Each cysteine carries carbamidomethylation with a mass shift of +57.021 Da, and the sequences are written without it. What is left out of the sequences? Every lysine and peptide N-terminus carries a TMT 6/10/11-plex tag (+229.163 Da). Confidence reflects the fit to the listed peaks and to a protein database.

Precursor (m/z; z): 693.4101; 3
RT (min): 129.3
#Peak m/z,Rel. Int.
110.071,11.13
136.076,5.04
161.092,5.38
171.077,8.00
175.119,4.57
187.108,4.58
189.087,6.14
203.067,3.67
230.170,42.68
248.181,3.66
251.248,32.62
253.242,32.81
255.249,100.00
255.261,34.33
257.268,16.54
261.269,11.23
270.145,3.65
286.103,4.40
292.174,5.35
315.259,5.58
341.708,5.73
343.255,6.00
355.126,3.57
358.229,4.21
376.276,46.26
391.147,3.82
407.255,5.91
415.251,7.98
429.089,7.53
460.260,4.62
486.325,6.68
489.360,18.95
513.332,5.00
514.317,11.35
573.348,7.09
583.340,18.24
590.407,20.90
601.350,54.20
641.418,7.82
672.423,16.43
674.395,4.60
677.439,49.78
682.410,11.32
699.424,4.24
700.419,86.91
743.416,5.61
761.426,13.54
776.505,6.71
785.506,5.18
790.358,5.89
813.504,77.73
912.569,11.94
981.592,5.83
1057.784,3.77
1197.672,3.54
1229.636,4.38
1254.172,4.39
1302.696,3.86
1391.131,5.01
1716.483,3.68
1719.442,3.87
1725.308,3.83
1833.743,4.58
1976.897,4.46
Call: QGVSVLVSTSDVSTLK - 0.99
Formula: C85[13C]8H162N20[15N]2O30
Theoretical neutral mass: 2077.2036 Da
Mass error: +2.3 ppm
Share of listed intensity explained: 57%
Bonds covered: 12 of 15
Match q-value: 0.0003
Measured neutral mass: 2077.208 Da
Peak labels:
161.09,internal ST-CO
171.08,internal ST-H2O
187.11,internal VS
189.09,internal ST
203.07,internal SD
230.17,whole tag
358.23,b_1
376.28,y_1
391.15,internal STSD
415.25,b_2
486.33,a_3
489.36,y_2
514.32,b_3
583.34,b_4-H2O
590.41,y_3
601.35,b_4
672.42,a_5
677.44,y_4
682.41,b_5-H2O
700.42,b_5
776.51,y_5
785.51,a_6
813.50,b_6
912.57,b_7
981.59,b_8-H2O
1302.70,b_11

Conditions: Sample: Cyprinodon variegatus. Sample conditions: run type: fraction series; material: liver; sex: male; TMT mix: 5 ethinyl estradiol 100 ng/L pools and 5 solvent control (DMSO) pools; time: 7 days exposure. Proteolytic enzyme: trypsin. MS used: LTQ Orbitrap Elite.